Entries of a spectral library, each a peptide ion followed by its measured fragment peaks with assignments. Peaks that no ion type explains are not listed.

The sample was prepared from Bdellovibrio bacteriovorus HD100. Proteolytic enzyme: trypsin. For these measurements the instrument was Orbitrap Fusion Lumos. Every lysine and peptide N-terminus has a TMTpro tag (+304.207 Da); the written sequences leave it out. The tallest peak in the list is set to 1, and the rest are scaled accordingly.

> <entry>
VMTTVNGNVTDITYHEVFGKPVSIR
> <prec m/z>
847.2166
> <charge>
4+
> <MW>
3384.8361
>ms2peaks
271.140;0.10[int VNG]  286.114;0.27[int NGN]  305.215;0.26[intact tag]  375.236;0.14[y3]  376.287;0.15[a1]  404.281;0.54[b1]  507.335;0.53[a2]  535.323;0.40[b2]  571.357;0.63[y5]  636.373;0.32[b3]
718.436;0.40[y10²⁺]  719.408;0.57[b4-H2O]  737.417;1.00[b4]  786.961;0.58[y11²⁺]  836.484;0.75[b5]  919.018;0.24[y13²⁺]  950.528;0.29[b6]  975.562;0.26[y14²⁺]  1007.551;0.22[b7]  1033.073;0.20[y15²⁺]
1033.573;0.39[y15²⁺ 13C]  1083.602;0.48[y16²⁺]  1084.094;0.98[y16²⁺ 13C]  1121.594;0.23[b8]  1207.751;0.27[y8]  1306.824;0.22[y9]  1435.851;0.18[y10]  1572.920;0.12[y11]
Probability: 99%

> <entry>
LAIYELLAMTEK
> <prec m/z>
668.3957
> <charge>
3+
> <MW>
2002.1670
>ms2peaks
293.112;0.09[int YE]  418.296;0.06[b1]  451.318;0.35[y1]  489.331;0.12[b2]  580.362;0.25[y2]  602.417;0.49[b3]  681.408;0.34[y3]  765.479;0.26[b4]  812.448;0.17[y4]  865.477;0.09[y5-H2O]
883.484;0.15[y5]  894.523;1.00[b5]  1007.604;0.28[b6]
Probability: 99%